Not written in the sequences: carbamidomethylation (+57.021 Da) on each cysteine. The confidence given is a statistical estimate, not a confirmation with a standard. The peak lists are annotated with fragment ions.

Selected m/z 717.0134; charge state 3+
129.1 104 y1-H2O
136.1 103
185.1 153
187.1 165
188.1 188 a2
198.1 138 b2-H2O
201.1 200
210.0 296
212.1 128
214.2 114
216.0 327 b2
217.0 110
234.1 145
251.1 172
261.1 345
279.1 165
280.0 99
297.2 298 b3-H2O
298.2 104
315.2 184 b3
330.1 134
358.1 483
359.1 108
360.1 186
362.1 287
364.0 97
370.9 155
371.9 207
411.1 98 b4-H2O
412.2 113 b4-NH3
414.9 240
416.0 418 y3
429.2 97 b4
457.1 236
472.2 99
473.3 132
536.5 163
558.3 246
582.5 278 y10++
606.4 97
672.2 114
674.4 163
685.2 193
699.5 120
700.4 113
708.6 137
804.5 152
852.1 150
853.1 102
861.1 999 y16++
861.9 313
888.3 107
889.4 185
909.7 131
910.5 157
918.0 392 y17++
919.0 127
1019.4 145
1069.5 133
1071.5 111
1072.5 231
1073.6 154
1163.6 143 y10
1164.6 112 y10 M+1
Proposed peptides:
- NTVNPSGSNDPFNNSTSLRK: 0.90
Theoretical neutral mass: 2148.0196 Da
Mass error: -0.6 ppm
Share of listed intensity explained: 32%
Cleavages seen: 5 of 19
Protein match: Exocyst complex component EXO84 (EXO84, P38261)
Location: 156-175
Species: Saccharomyces cerevisiae
Neutral mass: 2148.018 Da
Order taken from the database: N1-T2, P5-D10, P11-S17, L18-K20

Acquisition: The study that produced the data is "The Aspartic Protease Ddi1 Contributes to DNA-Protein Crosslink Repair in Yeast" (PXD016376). The sample analysed here came from Saccharomyces cerevisiae. Recorded for this sample: material: chromatin fraction. The sample was digested using trypsin. The mass spectrometer used was Orbitrap Fusion, with HCD as the fragmentation method. Expect fragment mass errors of up to 0.5 m/z.